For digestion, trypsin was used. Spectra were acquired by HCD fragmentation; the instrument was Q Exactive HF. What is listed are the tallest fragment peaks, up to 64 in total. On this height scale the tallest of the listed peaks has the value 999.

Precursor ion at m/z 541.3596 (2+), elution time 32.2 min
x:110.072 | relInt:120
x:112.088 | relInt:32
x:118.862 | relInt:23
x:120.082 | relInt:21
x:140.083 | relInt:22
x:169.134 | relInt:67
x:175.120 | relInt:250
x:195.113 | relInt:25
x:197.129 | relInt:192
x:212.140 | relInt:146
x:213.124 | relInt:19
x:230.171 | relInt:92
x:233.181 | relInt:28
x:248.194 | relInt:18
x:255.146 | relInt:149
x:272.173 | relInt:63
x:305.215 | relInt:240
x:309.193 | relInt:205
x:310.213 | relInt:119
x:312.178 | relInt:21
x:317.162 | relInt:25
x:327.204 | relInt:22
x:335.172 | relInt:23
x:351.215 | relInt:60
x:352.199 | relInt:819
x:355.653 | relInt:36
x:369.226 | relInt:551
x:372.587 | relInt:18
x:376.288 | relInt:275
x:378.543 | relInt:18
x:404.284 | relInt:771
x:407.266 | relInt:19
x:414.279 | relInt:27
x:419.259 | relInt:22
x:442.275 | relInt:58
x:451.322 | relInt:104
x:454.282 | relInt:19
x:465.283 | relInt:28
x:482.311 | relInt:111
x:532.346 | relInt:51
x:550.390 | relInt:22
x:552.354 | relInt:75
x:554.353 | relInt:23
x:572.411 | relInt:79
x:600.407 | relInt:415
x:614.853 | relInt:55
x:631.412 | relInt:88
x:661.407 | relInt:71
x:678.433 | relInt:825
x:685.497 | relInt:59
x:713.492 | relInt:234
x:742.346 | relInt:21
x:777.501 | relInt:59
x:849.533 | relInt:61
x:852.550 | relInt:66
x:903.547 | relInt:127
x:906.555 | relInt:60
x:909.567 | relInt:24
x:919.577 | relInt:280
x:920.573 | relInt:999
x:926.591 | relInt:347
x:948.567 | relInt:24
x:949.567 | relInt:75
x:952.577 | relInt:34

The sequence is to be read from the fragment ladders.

Precursor neutral mass is 1080.705 Da (m/z 541.3596, charge state 2+).

y series, read from the C-terminus, starting from water plus a proton (19.018):
y1 175.120: +156.102 = R
y2 272.173: +97.053 = P
y3 369.226: +97.053 = P
y4 482.311: +113.085 = L/I
y6 678.433: +196.122 = a gap, perhaps P + V
Step from the final y ion to the whole peptide (MH+): 403.28 = V with the terminal +304.21

Reading the b ions from the N-terminus, with a proton (1.007) as the start:
b1 404.284: +403.277 = V with the terminal +304.21
b3 600.407: +196.123 = a gap, perhaps P + V
b4 713.492: +113.085 = L/I
From the last b ion up to MH+ less water: 350.21 = an open gap

These singly charged ions give only part of the sequence: [TMTpro]-V<196.123>LPPR. L = Leu or Ile.

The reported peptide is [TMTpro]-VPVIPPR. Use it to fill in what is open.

PV weighs 196.121, for the gap of 196.123.
Peptide mass: 1080.698 Da (calculated).

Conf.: firm
Peaks accounted for: 678.433 = y6, 352.199 = y3-NH3, 404.284 = b1, 369.226 = y3, 600.407 = b3, 376.288 = a1, 175.120 = y1, 305.215 = whole tag, 713.492 = b4, 197.129 = int. PV, 255.146 = y2-NH3, 310.213 = int. PVI, 482.311 = y4, 572.411 = a3, 661.407 = y6-NH3, 169.134 = int. PV-CO, 272.173 = y2, 351.215 = y3-H2O, 685.497 = a4, 112.088 = imm. R-NH3, 465.283 = y4-NH3, 195.113 = int. PP, 407.266 = int. PVIP